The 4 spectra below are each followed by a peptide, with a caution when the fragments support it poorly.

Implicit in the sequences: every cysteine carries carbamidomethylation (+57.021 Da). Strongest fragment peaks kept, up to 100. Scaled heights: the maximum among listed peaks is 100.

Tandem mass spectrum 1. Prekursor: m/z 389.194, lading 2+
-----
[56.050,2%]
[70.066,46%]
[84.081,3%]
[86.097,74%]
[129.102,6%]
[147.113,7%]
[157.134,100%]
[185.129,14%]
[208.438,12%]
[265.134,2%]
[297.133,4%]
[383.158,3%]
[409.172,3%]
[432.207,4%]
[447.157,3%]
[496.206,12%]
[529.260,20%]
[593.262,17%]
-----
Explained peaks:
| m/z | ion |
|---|---|
| 70.066 | Imm-P |
| 84.081 | Imm-K-NH3 |
| 86.097 | Imm-L/I |
| 129.102 | y1-H2O |
| 147.113 | y1 |
| 157.134 | a2 |
| 185.129 | b2 |
| 265.134 | y5-CH4SO^2 |
| 297.133 | y5^2 |
| 409.172 | y3 |
| 432.207 | y4-CH4SO |
| 447.157 | int. PSM(ox)D |
| 496.206 | y4 |
| 529.260 | y5-CH4SO |
| 593.262 | y5 |
Rank 1: AIPSM(ox)DK, 99%
Elemental formula: C32H56N8O12S
Matched intensity: 95%

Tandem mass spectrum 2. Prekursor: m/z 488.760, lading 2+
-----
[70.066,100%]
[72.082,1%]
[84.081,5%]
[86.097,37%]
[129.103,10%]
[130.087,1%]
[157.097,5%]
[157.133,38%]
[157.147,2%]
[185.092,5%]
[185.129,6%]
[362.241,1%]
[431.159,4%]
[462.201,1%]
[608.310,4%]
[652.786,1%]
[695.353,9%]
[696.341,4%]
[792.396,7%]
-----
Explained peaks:
| m/z | ion |
|---|---|
| 70.066 | Imm-P |
| 84.081 | Imm-K-NH3 |
| 86.097 | Imm-L/I |
| 129.103 | y1-H2O |
| 130.087 | y1-NH3 |
| 157.097 | int. PS-CO |
| 157.133 | a2 |
| 185.092 | int. PS |
| 185.129 | b2 |
| 362.241 | y3 |
| 431.159 | int. PSMD |
| 462.201 | int. SMDK |
| 608.310 | y5 |
| 792.396 | y7 |
Rank 1: AIPSMDKSK, 99%
Elemental formula: C41H73N11O14S
Matched intensity: 93%

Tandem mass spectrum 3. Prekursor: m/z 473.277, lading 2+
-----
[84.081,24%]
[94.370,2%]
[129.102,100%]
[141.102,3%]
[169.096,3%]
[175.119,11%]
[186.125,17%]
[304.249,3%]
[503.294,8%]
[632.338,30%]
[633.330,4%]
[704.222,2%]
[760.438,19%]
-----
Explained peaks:
| m/z | ion |
|---|---|
| 84.081 | Imm-K-NH3 |
| 169.096 | b2-NH3 |
| 175.119 | y1 |
| 186.125 | b2 |
| 503.294 | y4 |
| 632.338 | y5 |
| 760.438 | y6 |
Rank 1: GKKENTLR, 90%
Elemental formula: C39H72N14O13
Matched intensity: 50%

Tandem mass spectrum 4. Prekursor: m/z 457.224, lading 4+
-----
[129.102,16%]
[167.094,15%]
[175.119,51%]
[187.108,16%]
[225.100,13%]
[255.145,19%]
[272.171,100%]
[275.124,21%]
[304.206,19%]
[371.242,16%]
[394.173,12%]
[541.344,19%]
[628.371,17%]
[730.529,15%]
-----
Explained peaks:
| m/z | ion |
|---|---|
| 175.119 | y1 |
| 255.145 | y2-NH3 |
| 272.171 | y2 |
Rank 1: KDGGDFDQFTGATITPR, 60%

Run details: Digestion: trypsin. For these measurements the instrument was Q Exactive.